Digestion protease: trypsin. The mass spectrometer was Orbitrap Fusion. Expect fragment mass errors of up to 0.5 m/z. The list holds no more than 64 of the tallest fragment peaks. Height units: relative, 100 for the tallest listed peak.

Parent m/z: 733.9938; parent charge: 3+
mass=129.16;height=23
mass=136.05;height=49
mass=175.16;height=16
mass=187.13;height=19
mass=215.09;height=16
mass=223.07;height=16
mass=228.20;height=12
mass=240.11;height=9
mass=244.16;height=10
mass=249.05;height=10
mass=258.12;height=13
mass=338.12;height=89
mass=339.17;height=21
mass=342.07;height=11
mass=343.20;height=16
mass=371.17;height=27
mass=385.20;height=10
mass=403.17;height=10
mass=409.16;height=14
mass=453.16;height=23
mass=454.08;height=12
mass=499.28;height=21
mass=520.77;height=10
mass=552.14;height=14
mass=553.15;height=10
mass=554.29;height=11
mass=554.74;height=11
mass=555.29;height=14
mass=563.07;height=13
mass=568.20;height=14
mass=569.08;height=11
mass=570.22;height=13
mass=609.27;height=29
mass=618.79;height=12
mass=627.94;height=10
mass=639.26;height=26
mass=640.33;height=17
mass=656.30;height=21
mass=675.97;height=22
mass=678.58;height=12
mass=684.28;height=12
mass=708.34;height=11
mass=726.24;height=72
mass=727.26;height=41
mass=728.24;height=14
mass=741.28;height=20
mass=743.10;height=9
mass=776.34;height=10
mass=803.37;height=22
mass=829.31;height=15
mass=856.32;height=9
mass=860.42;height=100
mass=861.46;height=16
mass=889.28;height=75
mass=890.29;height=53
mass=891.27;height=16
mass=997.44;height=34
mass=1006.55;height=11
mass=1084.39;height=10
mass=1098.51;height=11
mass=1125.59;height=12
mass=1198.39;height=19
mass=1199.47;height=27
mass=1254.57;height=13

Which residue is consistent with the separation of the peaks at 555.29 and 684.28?
The difference is 128.99, which corresponds to glutamate (E), residue mass 129.04.

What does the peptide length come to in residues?
Length: 19 residues.

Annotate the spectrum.
y1 +R 175.16
y2 +Y 338.12
y3 +D 453.16
y4 +D 568.20
y5 +A 639.26
y6 +S 726.24
y7 +Y 889.28
b2 +VK 228.20
b3 +D 343.20
b5 +PD 555.29
b6 +E 684.28
b11 1198.39
b12(2+) or a6 656.30
imm Y 136.05
y6 isotope 727.26
y7 isotope 890.29

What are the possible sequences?
- VKDPDELNGDDIYSADDYR | 99%

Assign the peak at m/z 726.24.
The peak at m/z 726.24 belongs to y6, i.e. the last 6 residues (SADDYR), charge 1+.

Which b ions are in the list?
b2, b3, b5, b6 and b11.

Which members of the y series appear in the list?
y1, y2, y3, y4, y5, y6 and y7.